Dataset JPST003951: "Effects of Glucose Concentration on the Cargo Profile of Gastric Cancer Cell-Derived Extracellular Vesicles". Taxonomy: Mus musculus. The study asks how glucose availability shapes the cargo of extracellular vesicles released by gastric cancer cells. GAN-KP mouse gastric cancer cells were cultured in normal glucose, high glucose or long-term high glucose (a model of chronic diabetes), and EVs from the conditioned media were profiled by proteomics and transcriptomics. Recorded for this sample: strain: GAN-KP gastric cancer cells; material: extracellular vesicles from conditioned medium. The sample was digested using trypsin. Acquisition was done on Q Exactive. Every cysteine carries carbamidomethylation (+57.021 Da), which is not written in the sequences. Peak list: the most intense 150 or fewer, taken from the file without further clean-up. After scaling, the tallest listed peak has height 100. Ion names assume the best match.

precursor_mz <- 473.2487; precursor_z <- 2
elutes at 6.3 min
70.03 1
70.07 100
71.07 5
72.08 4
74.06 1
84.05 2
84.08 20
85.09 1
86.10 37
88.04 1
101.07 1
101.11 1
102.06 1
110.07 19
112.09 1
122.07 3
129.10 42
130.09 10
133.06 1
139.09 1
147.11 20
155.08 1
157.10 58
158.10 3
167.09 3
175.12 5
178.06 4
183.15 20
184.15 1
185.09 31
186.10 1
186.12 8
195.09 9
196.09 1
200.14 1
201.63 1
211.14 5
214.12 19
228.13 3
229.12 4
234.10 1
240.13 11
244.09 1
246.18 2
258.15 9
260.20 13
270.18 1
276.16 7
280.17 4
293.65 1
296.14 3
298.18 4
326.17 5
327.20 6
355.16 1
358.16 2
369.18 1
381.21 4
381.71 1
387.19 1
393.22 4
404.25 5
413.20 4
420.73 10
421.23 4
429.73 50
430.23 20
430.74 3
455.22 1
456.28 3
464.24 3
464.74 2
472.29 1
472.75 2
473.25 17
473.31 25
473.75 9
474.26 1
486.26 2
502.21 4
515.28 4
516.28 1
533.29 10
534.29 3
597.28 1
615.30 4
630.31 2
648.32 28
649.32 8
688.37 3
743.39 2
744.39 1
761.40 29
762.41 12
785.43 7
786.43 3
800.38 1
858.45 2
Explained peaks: {"147.11": "y1 +K", "276.16": "y2 +E", "404.25": "y3 +K", "533.29": "y4 +E", "648.32": "y5 +D", "761.40": "y6 +L", "381.21": "y6 2+", "858.45": "y7 +P", "429.73": "y7 2+", "185.09": "b2 +SP", "298.18": "b3 +L", "413.20": "b4 +D", "129.10": "y1-H2O", "130.09": "y1-NH3", "258.15": "y2-H2O", "515.28": "y4-H2O", "630.31": "y5-H2O", "420.73": "y7-H2O 2+", "280.17": "b3-H2O", "157.10": "a2", "270.18": "a3", "464.24": "p-H2O 2+", "473.25": "p 2+", "183.15": "internal PL-CO", "211.14": "internal PL", "229.12": "internal LD", "326.17": "internal PLD", "358.16": "internal LDE", "369.18": "internal EKE-H2O", "387.19": "internal EKE", "455.22": "internal PLDE", "486.26": "internal LDEK", "502.21": "internal DEKE", "70.07": "imm P", "84.05": "imm E-H2O", "84.08": "imm K-NH3", "86.10": "imm L/I", "88.04": "imm D", "101.11": "imm K", "102.06": "imm E", "71.07": "imm P isotope", "85.09": "imm K-NH3 isotope", "158.10": "a2 isotope", "184.15": "internal PL-CO isotope", "186.10": "b2 isotope", "381.71": "y6 2+ isotope", "421.23": "y7-H2O 2+ isotope", "430.23": "y7 2+ isotope", "430.74": "y7 2+ 2nd isotope", "473.75": "p 2+ isotope", "516.28": "y4-H2O isotope", "534.29": "y4 isotope", "649.32": "y5 isotope", "762.41": "y6 isotope"}
Rank 1: SPLDEKEK
Conf.: 0.99
Formula: C40H68N10O16
Calculated mass: 944.4815 Da
Mass error: +1.4 ppm
Cleavages seen: 7 of 7
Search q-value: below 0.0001
Protein match: Podocalyxin (Podxl, Q9R0M4)